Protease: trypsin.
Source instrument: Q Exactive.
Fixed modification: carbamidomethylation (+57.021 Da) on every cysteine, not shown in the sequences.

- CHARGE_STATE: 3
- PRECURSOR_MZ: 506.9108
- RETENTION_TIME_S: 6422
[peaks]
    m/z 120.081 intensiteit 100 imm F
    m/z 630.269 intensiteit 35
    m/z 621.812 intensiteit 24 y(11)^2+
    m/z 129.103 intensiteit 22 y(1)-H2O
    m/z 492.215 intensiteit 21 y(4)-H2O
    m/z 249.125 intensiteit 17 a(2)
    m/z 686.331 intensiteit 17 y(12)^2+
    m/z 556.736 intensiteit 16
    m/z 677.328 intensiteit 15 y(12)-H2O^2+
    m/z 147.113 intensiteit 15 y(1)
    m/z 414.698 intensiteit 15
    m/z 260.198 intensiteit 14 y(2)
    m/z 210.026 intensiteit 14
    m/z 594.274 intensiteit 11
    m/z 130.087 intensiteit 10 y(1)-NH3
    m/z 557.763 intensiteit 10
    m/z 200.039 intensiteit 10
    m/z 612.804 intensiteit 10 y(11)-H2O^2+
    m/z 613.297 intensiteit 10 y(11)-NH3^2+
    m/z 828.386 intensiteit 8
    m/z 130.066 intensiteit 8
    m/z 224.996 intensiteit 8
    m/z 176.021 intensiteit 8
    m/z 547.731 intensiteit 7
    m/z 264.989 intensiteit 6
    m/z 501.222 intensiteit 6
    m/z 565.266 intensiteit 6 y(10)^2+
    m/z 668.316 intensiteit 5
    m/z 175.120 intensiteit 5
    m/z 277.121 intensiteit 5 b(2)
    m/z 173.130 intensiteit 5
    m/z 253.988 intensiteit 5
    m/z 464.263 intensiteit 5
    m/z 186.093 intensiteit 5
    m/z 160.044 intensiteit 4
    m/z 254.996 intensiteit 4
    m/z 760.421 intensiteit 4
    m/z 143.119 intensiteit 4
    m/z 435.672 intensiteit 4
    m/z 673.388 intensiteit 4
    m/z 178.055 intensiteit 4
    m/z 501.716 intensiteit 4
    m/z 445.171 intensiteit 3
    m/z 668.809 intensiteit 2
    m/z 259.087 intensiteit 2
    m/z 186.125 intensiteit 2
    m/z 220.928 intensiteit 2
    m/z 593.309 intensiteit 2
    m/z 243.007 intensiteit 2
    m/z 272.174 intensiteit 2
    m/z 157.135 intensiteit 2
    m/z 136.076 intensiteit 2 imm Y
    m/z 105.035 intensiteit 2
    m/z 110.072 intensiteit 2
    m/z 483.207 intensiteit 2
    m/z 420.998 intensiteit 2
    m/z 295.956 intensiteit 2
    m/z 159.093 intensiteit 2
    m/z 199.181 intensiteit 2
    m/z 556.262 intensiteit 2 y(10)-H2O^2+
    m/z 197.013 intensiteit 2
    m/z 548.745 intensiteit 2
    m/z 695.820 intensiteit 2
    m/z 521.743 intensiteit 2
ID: FELSAYALNPDIK and a calcium ion in place of two protons (+37.947 Da), position not fixed by the fragments (fairly confident)